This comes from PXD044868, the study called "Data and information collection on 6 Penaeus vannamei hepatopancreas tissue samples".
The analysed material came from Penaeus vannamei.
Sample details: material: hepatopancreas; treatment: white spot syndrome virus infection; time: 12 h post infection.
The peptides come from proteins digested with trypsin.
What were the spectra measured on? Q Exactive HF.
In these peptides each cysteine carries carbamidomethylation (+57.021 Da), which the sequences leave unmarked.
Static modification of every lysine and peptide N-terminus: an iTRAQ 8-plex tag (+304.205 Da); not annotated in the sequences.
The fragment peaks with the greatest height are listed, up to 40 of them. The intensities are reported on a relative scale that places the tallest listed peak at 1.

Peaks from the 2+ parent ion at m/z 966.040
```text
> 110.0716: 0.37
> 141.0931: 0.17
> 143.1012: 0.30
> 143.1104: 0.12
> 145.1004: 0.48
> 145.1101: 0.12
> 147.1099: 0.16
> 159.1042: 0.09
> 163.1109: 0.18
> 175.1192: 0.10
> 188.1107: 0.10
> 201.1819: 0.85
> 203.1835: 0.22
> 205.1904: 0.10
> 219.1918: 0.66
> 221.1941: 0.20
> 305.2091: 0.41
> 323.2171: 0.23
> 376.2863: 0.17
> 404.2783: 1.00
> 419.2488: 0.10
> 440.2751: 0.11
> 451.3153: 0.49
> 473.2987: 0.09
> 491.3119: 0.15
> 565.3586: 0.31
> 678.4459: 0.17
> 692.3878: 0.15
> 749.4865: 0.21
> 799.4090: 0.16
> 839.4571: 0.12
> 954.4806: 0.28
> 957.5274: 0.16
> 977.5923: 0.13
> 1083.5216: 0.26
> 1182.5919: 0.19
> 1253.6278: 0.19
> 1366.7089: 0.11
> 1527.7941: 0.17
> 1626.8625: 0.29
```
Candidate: VSSNFDEVALNK [high]
Calculated mass: 1930.0621 Da | Intensity explained: 48% | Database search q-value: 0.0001 | Neutral mass: 1930.065 Da | Cleavage: one end was not made by the enzyme
Annotated peaks: cleaved tag at 305.2091; a1 at 376.2863; b1 at 404.2783; y1 at 451.3153; b2-H2O at 473.2987; b2 at 491.3119; y2 at 565.3586; y3 at 678.4459; b4 at 692.3878; y4 at 749.4865; b5 at 839.4571; b6 at 954.4806; p-NH3++ at 957.5274; y6 at 977.5923; b7 at 1083.5216; b8 at 1182.5919; b9 at 1253.6278; b10 at 1366.7089; y11 at 1527.7941